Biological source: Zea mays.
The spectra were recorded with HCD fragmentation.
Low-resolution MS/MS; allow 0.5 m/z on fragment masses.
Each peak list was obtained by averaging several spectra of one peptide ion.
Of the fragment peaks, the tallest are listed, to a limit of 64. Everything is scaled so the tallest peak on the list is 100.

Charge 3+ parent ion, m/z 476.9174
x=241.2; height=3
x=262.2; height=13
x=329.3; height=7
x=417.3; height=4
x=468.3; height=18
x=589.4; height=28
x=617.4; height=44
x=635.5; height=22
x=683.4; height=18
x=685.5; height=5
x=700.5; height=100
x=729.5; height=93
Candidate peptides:
1. RAEQMLINNPSR, 0.60
Explained peaks: y6 at 700.5 | b6 at 729.5 | y6-NH3 at 683.4 | b4-NH3 at 468.3 | y2 at 262.2 | a3 at 329.3